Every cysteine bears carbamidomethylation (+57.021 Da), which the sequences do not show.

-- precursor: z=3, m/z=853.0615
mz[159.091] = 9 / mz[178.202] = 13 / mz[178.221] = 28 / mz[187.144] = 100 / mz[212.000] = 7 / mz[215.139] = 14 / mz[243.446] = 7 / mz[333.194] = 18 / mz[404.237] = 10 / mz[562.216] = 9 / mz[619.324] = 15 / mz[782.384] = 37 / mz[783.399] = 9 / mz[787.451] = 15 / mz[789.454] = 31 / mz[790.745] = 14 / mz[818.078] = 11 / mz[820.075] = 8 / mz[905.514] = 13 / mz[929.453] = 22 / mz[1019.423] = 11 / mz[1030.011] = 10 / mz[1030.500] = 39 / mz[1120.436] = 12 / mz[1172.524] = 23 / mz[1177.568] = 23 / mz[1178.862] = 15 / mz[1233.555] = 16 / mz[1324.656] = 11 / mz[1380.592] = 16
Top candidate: TICTYHPSCLFFTFYTNAWK [0.99]
PTMs: only the fixed ones | Elemental formula: C121H165N27O31S2 | Calculated mass: 2556.1606 Da | Precursor mass error: +0.8 ppm | Share of listed intensity explained: 60% | Bond coverage: 10 of 19 | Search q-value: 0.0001
Matched peaks: 159.09: immonium W; 187.14: a2; 215.14: b2; 333.19: y2; 404.24: y3; 619.32: y5; 782.38: y6; 929.45: y7; 1030.50: y8; 1120.44: b9; 1177.57: y9; 1233.56: b10; 1324.66: y10; 1380.59: b11

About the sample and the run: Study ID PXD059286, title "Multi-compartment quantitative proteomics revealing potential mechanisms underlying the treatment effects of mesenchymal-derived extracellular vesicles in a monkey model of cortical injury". Sample from Macaca mulatta. Aged female rhesus monkeys received a cortical injury to the hand area of primary motor cortex and were given intravenous vehicle (PBS) or mesenchymal stromal cell-derived extracellular vesicles; brain tissue, CSF and plasma proteomes were profiled over time. These runs are depleted plasma collected 14 days after injury, before the second infusion, from six monkeys. Sample details: material: depleted plasma; health: cortical injury of primary motor cortex; time: 14 days after injury (before second infusion). Peptides were generated by digestion with trypsin. The spectra come from Orbitrap Fusion Lumos, and fragmentation was by HCD.